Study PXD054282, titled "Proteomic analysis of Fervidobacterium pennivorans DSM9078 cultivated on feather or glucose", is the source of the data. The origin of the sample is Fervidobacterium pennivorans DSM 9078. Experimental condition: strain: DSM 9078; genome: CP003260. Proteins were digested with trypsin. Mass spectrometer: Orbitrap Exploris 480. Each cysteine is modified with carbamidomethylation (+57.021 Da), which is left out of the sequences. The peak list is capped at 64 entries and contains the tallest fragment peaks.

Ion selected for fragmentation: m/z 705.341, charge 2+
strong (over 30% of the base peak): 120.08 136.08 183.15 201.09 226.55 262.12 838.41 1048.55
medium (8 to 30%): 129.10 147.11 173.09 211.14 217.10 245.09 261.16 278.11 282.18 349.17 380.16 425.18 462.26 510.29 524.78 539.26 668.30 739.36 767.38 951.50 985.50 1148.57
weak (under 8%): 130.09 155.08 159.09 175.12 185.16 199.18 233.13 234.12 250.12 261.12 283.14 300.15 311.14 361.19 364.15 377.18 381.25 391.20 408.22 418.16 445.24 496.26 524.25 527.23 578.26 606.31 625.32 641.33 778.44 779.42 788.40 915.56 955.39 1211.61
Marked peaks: 147.11 = y1 +K; 349.17 = y3 +SD; 462.26 = y4 +I; 625.32 = y5 +Y; 739.36 = y6 +N; 985.50 = y8 +FV; 1148.57 = y9 +Y; 262.12 = b2 +FN; 425.18 = b3 +Y; 129.10 = y1-18; 130.09 = y1-17; 245.09 = b2-17; 234.12 = a2; 250.12 = internal NY-28; 278.11 = internal NY; 283.14 = internal YF-28; 311.14 = internal YF; 361.19 = internal FVN; 377.18 = internal VNY; 391.20 = internal NYI; 524.25 = internal NYFV; 120.08 = F immonium; 136.08 = Y immonium
Suggested sequence: FNYFVNYISDK
Estimated confidence: 0.99
Modifications: none
Theoretical neutral mass: 1408.6663 Da
Backbone bonds with an ion: 7 of 10
Source protein: GLUG domain-containing protein (Ferpe_1573, H9UDP4)
Organism: Fervidobacterium pennivorans
Observed mass: 1408.667 Da
Order not shown by the fragments: F1-N2, F4-V5, S9-D10